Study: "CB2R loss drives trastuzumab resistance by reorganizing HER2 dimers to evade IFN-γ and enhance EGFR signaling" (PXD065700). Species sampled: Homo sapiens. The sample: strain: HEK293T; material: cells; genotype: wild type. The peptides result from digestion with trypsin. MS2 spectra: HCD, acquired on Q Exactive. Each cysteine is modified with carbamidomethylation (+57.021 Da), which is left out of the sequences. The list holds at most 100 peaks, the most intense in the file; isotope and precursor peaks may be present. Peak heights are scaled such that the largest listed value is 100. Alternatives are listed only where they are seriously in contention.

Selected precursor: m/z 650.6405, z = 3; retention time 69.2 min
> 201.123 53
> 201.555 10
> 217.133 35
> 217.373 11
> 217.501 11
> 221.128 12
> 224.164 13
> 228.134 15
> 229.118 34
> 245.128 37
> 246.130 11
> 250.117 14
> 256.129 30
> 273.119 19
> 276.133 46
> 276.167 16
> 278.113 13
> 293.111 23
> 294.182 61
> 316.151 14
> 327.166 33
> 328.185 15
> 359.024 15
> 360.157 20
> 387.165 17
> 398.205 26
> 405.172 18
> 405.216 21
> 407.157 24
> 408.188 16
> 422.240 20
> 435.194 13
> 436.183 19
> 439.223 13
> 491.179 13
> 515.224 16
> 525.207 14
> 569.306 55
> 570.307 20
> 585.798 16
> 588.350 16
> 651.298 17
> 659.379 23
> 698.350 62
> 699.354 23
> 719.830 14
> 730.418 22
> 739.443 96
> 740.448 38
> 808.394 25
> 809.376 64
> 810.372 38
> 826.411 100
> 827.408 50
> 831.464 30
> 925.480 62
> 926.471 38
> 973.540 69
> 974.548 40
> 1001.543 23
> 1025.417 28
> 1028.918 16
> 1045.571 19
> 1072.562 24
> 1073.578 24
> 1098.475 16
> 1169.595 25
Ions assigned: a(3) 245.128, a(3) isotope 246.130, b(3) 273.119, y(2) 294.182, int. DPF 360.157, y(3)-NH3 405.216, int. NYE 407.157, a(4) 408.188, y(3) 422.240, b(4) 436.183, y(4) 569.306, y(4) isotope 570.307, y(5) 698.350, y(5) isotope 699.354, y(6)-H2O 808.394, y(6)-NH3 809.376, y(6)-NH3 isotope 810.372, y(6) 826.411, y(6) isotope 827.408, y(7) 925.480, b(9) 1025.417, y(9) 1169.595
Putative peptide: SANYETDPFVQEFQFK
Confidence: very strong
Molecular formula: C90H124N20O29 | Calculated mass: 1948.8843 Da | Intensity explained: 42% | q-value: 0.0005 | Species: Homo sapiens